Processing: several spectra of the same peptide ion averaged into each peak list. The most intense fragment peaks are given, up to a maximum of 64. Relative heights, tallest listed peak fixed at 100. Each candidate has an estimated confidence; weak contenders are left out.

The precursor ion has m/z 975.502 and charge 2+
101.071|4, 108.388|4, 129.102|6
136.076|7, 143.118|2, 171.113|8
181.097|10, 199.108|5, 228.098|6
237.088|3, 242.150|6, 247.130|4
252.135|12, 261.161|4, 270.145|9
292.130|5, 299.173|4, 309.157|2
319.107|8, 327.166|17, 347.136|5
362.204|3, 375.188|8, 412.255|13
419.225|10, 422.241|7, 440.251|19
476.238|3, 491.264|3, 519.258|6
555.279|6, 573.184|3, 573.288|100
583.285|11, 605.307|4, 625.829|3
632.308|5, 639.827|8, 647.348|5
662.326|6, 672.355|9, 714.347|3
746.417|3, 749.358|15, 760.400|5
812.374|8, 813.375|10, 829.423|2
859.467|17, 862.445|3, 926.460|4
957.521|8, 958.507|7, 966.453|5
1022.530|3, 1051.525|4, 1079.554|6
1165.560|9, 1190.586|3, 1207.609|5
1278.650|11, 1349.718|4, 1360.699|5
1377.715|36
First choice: VAQGYKPSGYNIVPTAGLD (0.99)
Mods: none
Elemental formula: C88H136N22O28
Calculated monoisotopic mass: 1948.9894 Da
Share of listed intensity explained: 63%
Annotated peaks: 101.07 = imm Q; 136.08 = imm Y; 143.12 = a2; 171.11 = b2; 181.10 = int PT-H2O; 199.11 = int PT; 242.15 = int AGL; 247.13 = y2; 252.14 = int PTA-H2O; 270.15 = int PTA; 299.17 = b3; 327.17 = int PTAG; 375.19 = y4; 440.25 = int PTAGL; 476.24 = y5; 491.26 = a5; 519.26 = b5; 555.28 = y6-H2O; 573.29 = y6; 583.29 = b11^2+; 632.31 = int PSGYNI; 639.83 = b12^2+; 647.35 = b6; 672.36 = y7; 1051.53 = b10; 1165.56 = b11; 1278.65 = b12; 1349.72 = a13; 1360.70 = b13-NH3; 1377.72 = b13

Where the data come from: In terms of species, the sample is from Escherichia coli. The technique used to fragment the peptides was HCD.